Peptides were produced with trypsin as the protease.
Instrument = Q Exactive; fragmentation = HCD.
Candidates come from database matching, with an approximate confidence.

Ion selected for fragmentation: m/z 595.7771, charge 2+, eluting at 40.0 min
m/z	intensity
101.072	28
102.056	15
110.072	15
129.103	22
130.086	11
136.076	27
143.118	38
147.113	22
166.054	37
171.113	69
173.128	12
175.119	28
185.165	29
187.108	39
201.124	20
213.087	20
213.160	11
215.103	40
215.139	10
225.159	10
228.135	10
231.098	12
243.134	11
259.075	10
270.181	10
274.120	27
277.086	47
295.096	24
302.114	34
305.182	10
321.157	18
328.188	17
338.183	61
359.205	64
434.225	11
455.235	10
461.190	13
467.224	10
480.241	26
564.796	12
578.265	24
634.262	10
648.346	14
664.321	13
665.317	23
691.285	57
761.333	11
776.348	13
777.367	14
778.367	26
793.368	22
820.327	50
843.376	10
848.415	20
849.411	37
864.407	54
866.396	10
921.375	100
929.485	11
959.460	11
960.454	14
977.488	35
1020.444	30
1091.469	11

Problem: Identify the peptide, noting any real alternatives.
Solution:
* VAVTEGC(cam)DPSR, probability 99%

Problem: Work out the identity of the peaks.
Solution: 175.119 is y1, 359.205 is y3, 634.262 is y5, 691.285 is y6, 820.327 is y7, 921.375 is y8, 461.190 is y8(2+), 1020.444 is y9, 171.113 is b2, 270.181 is b3, 143.118 is a2, 102.056 is immonium E